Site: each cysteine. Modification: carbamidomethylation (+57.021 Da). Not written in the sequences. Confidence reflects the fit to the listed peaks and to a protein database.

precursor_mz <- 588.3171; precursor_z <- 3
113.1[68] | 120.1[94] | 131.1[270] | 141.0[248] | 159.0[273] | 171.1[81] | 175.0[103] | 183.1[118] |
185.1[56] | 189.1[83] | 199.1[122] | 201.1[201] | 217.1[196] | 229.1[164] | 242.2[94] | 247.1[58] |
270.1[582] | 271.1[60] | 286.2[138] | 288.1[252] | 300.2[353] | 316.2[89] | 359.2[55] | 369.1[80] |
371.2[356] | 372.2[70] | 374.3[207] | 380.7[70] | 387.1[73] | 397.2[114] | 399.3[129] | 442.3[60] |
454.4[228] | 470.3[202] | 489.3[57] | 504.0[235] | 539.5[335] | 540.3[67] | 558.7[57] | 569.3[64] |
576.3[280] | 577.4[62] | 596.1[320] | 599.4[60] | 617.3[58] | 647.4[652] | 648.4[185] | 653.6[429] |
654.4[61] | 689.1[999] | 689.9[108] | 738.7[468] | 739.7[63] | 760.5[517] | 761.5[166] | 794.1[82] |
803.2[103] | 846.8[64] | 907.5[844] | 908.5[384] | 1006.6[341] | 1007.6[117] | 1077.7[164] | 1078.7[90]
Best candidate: ASEVADLAVFLASDKAR - 0.99
Modified residues: none; Calculated mass: 1761.9261 Da; Intensity explained: 75%; Observed mass: 1761.929 Da
Fragment ions:
689.1,y(13)++
907.5,y(8)
647.4,y(6)
270.1,b(3)-H2O
760.5,y(7)
738.7,y(14)++
653.6,y(12)++
908.5,y(8) isotope
1006.6,y(9)
539.5,y(10)++
596.1,y(11)++
576.3,y(5)
159.0,b(2)
131.1,a(2)
288.1,b(3)
141.0,b(2)-H2O
504.0,y(9)++
454.4,y(8)++
374.3,y(3)
648.4,y(6) isotope
761.5,y(7) isotope
1077.7,y(10)
229.1,y(2)-NH3
1007.6,y(9) isotope
175.0,y(1)
803.2,y(15)++
120.1,imm F
1078.7,y(10) isotope
794.1,y(15)-H2O++
369.1,b(4)-H2O
387.1,b(4)
380.7,y(7)++
846.8,y(16)++
577.4,y(5) isotope
489.3,y(4)
359.2,a(4)

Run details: Species in the dataset: Rhizobium sp. Leaf68 and Sphingomonas sp. Leaf257. Cleavage enzyme: trypsin. Spectra were acquired by HCD fragmentation; the instrument was Orbitrap Fusion. Fragment masses are of low resolution, good to about 0.5 m/z.